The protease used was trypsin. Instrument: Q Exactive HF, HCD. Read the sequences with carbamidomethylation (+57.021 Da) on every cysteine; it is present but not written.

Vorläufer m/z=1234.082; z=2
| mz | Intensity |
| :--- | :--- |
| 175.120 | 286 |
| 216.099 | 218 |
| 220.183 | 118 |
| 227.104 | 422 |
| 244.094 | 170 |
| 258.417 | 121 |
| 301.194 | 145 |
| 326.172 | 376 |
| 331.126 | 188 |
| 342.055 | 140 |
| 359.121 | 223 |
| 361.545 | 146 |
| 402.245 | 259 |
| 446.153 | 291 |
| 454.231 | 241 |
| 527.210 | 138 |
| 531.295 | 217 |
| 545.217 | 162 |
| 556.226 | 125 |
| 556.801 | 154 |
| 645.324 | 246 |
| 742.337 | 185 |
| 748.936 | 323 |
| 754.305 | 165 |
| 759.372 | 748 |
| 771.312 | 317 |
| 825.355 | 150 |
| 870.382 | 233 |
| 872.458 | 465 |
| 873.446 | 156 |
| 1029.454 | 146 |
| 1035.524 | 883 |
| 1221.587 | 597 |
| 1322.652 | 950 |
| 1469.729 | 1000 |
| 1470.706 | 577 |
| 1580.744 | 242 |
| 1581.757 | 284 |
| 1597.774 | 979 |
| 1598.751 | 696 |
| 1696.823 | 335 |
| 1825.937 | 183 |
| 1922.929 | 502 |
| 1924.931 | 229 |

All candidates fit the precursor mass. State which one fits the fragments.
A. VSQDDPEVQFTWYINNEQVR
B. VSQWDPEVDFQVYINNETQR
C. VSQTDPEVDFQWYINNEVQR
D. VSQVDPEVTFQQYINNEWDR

Chosen: A (VSQDDPEVQFTWYINNEQVR). Matched b and y ions per candidate: 16 for A, 1 for B, 8 for C and 1 for D.

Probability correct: 0.99
Fragment matches: 175.12: y1; 216.10: int SQ; 227.10: int PE; 244.09: int QD; 326.17: int PEV; 331.13: int SQD; 359.12: int QDD; 402.25: y3; 446.15: int SQDD; 454.23: int PEVQ; 527.21: b5-18; 531.30: y4; 545.22: b5; 645.32: y5; 742.34: y6-17; 759.37: y6; 771.31: b7; 870.38: b8; 872.46: y7; 1035.52: y8; 1221.59: y9; 1322.65: y10; 1469.73: y11; 1580.74: y12-17; 1581.76: y12-17+i; 1597.77: y12; 1696.82: y13; 1922.93: y15